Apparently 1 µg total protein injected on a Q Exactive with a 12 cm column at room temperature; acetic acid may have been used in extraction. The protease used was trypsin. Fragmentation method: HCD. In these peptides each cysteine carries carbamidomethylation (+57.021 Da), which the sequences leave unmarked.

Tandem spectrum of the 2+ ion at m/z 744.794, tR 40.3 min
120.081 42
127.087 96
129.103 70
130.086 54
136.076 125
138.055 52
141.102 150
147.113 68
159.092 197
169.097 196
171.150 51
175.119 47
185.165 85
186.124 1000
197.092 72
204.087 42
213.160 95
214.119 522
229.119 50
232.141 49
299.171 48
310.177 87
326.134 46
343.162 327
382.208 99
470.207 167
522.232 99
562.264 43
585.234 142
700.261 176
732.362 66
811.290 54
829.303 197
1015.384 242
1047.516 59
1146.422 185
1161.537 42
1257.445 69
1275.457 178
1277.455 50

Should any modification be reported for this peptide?
No modification to report.

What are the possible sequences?
1. NVEMWEDDCYK: confident, 99%

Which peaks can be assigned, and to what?
186.124: a2; 214.119: b2; 343.162: b3; 1015.384: y7; 159.092: imm W; 829.303: y6; 1146.422: y8; 1275.457: y9; 700.261: y5; 470.207: y3; 585.234: y4; 136.076: imm Y; 310.177: y2; 197.092: b2-NH3; 129.103: y1-H2O; 1257.445: y9-H2O; 147.113: y1; 811.290: y6-H2O; 130.086: y1-NH3; 229.119: int. VE; 326.134: b3-NH3

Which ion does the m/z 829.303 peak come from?
The ion observed at m/z 829.303 is y6. It represents the last 6 residues (EDDCYK), charge 1+.

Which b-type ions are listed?
b2 and b3.

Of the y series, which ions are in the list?
y1, y2, y3, y4, y5, y6, y7, y8 and y9.